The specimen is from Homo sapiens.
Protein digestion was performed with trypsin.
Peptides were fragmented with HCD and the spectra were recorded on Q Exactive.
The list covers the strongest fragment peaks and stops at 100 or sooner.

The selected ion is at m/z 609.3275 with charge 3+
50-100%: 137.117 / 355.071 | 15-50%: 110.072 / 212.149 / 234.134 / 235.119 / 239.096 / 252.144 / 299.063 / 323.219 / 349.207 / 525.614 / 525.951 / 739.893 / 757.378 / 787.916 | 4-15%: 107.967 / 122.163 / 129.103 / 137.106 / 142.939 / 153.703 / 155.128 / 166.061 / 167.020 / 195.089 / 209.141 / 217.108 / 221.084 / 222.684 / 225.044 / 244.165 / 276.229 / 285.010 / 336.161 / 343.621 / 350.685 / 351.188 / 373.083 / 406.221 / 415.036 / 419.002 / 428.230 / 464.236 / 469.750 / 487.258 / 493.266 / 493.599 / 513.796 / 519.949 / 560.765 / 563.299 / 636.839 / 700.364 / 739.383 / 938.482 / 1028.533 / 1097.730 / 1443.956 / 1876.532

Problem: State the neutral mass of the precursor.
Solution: 1824.961 Da. Working: subtract the proton mass 1.00728 from the m/z, then multiply by 3.

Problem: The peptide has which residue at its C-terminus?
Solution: K, lysine.

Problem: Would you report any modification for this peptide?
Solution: Yes. Present: a heavy SILAC label on K2 and a heavy SILAC label on K17.

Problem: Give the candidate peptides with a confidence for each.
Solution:
1. DK[Label:13C(6)15N(2)]PHVNVGTIGHVDHGK[Label:13C(6)15N(2)], probability 99%

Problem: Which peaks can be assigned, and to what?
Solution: y1 (155.13), y2 (212.15), y3 (349.21), y4 (464.24), y5 (563.30), y6 (700.36), y6++ (350.69), y7 (757.38), y10 (1028.53), y14+++ (493.27), y15++ (787.92), y15+++ (525.61), b2 (252.14), b8++ (428.23), b14++ (739.38), y1-H2O (137.12), b2-H2O (234.13), b2-NH3 (235.12), b9-H2O (938.48), b9-H2O++ (469.75), immonium H (110.07), y14+++ 13C (493.60), y15+++ 13C (525.95)